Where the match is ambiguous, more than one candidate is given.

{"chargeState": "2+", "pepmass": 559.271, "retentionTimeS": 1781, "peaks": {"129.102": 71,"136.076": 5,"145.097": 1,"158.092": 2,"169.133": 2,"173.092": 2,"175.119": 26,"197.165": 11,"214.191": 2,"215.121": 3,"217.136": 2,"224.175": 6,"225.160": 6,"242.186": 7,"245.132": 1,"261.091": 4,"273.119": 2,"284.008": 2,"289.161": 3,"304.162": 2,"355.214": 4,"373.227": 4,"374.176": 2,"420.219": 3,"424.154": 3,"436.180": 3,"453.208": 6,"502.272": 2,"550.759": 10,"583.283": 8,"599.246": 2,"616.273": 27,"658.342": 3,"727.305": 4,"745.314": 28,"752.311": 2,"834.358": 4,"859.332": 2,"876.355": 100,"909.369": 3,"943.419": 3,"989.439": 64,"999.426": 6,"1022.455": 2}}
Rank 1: KLMEYYDR
Posterior probability: 99%
Modified residues: none
Elemental formula: C50H76N12O15S
Protein: Malonate--CoA ligase ACSF3, mitochondrial (ACSF3, Q4G176)
Taxon: Homo sapiens
Residues the ladder does not order: Y6-D7
Fragment annotation: 175.119: y1 +R, 453.208: y3 +YD, 616.273: y4 +Y, 745.314: y5 +E, 876.355: y6 +M, 989.439: y7 +L, 242.186: b2 +KL, 373.227: b3 +M, 502.272: b4 +E, 943.419: b7 +YYD, 158.092: y1-NH3, 273.119: y2-NH3, 436.180: y3-NH3, 599.246: y4-NH3, 727.305: y5-H2O, 859.332: y6-NH3, 224.175: b2-H2O, 225.160: b2-NH3, 355.214: b3-H2O, 214.191: a2, 550.759: p-NH3++, 217.136: internal-LM-CO, 245.132: internal-LM, 261.091: internal-ME, 374.176: internal-LME, 424.154: internal-MEY, 136.076: immonium Y

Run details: Sample origin: Homo sapiens. Ion dissociation was performed by HCD.